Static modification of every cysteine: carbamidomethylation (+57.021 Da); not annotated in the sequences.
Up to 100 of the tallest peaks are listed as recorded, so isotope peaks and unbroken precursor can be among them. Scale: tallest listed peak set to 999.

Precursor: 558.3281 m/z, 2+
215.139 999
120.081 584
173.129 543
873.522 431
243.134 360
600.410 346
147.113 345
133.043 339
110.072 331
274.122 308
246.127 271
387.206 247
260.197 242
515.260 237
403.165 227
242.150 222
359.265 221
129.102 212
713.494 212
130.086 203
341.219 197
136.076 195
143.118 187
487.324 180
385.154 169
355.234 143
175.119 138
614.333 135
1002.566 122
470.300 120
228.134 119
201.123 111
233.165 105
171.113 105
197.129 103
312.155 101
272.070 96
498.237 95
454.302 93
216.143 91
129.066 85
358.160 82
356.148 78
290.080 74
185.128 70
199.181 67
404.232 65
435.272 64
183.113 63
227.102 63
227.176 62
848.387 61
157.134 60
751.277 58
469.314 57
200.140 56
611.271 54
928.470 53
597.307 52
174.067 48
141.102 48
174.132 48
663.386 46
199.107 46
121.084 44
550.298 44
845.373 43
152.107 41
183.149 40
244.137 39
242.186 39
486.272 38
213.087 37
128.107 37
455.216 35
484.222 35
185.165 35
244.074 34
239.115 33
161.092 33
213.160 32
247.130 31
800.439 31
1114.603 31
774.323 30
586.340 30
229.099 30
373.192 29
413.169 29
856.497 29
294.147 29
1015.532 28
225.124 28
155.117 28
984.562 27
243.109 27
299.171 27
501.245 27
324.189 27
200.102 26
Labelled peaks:
147.11  y1
260.20  y2
359.27  y3
487.32  y4
600.41  y5
713.49  y6
873.52  y7
1002.57  y8
243.13  b2
403.17  b3
129.10  y1-18
130.09  y1-17
242.19  y2-18
469.31  y4-18
470.30  y4-17
856.50  y7-17
984.56  y8-18
225.12  b2-18
385.15  b3-18
498.24  b4-18
215.14  a2
341.22  int(LQV)
355.23  int(LLQ)
387.21  int(CLL)
454.30  int(LLQV)
133.04  imm C(cam)
216.14  a2 isotope
244.14  b2 isotope
Putative peptide: LECLLQVLK
Confidence in the match: 99%
Modified residues: only the fixed ones
Formula: C50H90N12O14S
Calculated mass: 1114.6420 Da
Precursor mass error: -0.3 ppm
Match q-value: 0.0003
Measured neutral mass: 1114.642 Da
Residues whose order the peaks leave open: none

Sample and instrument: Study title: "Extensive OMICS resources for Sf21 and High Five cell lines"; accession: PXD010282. Species in the dataset: Spodoptera frugiperda and Trichoplusia ni. Sample conditions: strain: Sf21; material: cells; extract: tryptic peptides, high pH reversed-phase prefractionated; method: MaxQuant Andromeda peak list, HCD FTMS. Proteolytic enzyme: trypsin. Processing: isotope clusters collapsed and converted to charge 1; other peaks left as measured.